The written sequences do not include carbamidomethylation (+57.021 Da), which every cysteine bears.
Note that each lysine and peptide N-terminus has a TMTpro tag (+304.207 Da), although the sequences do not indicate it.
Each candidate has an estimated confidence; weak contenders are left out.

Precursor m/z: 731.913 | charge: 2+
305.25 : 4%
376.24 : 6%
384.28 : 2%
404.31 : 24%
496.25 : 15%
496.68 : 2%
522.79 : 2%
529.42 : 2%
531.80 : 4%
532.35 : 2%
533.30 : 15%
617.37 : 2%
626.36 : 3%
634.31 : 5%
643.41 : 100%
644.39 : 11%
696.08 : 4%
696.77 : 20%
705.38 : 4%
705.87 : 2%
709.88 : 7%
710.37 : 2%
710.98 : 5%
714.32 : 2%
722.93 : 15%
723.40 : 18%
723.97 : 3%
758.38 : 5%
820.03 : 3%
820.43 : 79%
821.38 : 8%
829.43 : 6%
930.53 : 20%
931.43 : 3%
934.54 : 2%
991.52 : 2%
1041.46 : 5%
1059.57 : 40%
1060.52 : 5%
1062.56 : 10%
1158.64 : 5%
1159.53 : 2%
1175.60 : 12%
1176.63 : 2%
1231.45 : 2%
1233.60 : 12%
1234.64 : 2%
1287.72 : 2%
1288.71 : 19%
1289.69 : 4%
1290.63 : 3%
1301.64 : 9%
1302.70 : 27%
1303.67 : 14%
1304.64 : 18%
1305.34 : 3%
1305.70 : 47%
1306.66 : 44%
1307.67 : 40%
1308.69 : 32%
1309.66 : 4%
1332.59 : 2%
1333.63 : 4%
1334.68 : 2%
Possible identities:
  VETADNGALLR	99%
PTMs: only the fixed ones | Elemental formula: C56[13C]7H108N16[15N]2O21 | Theoretical neutral mass: 1461.8112 Da | Bond coverage: 10 of 10 | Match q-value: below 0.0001 | From protein: 5-carboxymethyl-2-hydroxymuconate semialdehyde dehydrogenase (KY5_2590c, A0A291Q7U1) | Protein's organism: Streptomyces formicae | Neutral mass: 1461.811 Da
Marked peaks: a1 376.24, y3-17 384.28, b1 404.31, y5 529.42, b2 533.30, y6-17 626.36, b3 634.31, y6 643.41, y6 13C 644.39, b4 705.38, precursor-18^2+ 722.93, y7 758.38, b5 820.43, b5 13C 821.38, y8 829.43, y9 930.53, y9 13C 931.43, b6 934.54, b7 991.52, y10-18 1041.46, y10 1059.57, y10 13C 1060.52, b8 1062.56, b9-17 1158.64, b9-17 13C 1159.53, b9 1175.60, b9 13C 1176.63, b10 1288.71, b10 13C 1289.69

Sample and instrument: Source organism: Streptomyces formicae. Recorded for this sample: material: whole-cell biomass; medium: SFM agar; time: 5 days growth. Proteins were digested with trypsin. Instrument = Orbitrap Eclipse; fragmentation = CID. Fragment m/z values are accurate only to about 0.5.